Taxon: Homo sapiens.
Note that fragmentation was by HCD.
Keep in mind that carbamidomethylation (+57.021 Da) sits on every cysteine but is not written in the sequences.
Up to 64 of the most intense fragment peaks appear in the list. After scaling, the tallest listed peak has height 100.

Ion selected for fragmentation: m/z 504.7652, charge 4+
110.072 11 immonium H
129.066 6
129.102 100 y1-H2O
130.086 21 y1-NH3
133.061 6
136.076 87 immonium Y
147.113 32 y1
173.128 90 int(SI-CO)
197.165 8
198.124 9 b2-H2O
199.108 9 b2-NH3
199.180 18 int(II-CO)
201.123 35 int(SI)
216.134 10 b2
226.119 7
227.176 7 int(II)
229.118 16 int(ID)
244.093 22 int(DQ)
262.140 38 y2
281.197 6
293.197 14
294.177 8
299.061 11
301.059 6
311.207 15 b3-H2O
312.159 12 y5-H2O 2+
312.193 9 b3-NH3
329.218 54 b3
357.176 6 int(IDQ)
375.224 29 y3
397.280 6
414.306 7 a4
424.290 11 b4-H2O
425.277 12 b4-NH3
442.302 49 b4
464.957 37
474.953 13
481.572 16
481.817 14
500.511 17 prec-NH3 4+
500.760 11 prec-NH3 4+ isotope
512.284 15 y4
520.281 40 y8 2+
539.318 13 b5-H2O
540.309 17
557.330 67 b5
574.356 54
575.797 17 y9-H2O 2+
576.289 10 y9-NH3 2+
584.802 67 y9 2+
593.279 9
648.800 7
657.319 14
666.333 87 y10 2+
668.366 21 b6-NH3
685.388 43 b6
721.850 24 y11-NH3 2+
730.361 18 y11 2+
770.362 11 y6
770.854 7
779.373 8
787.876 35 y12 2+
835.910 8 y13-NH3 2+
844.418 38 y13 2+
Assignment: KSIIDQYELREEHLDK - 99%
Modified residues: none | Calculated monoisotopic mass: 2015.0324 Da | Explained intensity: 82% | Bond coverage: 12 of 15 | Protein's organism: Homo sapiens | Stretches of unproven order: K1-S2, L9-R10